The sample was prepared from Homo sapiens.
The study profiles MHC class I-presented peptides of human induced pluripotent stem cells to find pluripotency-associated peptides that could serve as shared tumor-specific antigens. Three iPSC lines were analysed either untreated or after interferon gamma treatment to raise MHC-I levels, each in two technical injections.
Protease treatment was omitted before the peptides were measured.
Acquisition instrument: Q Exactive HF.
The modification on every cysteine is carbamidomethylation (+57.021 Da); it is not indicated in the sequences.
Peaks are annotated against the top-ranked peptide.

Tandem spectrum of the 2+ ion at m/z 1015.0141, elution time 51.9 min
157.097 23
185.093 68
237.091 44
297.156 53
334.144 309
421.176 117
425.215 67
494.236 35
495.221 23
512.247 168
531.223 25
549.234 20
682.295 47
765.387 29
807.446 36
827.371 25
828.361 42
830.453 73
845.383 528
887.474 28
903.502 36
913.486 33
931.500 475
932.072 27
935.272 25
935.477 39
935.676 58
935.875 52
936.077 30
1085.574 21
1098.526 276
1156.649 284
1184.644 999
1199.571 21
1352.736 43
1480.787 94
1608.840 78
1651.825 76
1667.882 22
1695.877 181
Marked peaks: 237.091 = y2, 334.144 = y3, 421.176 = y4, 549.234 = y5, 845.383 = y8, 1098.526 = y11, 1199.571 = y12, 1651.825 = y16, 830.453 = b7, 931.500 = b8, 1085.574 = b10, 1184.644 = b11, 1352.736 = b13, 1480.787 = b14, 1608.840 = b15, 1695.877 = b16, 531.223 = y5-H2O, 827.371 = y8-H2O, 828.361 = y8-NH3, 913.486 = b8-H2O, 903.502 = a8, 1156.649 = a11, 1667.882 = a16, 157.097 = internal GV, 185.093 = internal SP, 297.156 = internal PAQ, 425.215 = internal PAQQ, 512.247 = internal PAQQS
Proposed sequence: YTLPRQATPGVPAQQSPSM
ID confidence: very strong
Alternative assignments: -
Chemical formula: C88H141N25O28S; Theoretical neutral mass: 2028.0099 Da; Error: +1.9 ppm; Intensity explained: 91%; Bonds covered: 10 of 18; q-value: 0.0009; Protein match: Lysine-specific histone demethylase 1A (KDM1A, O60341); Organism: Homo sapiens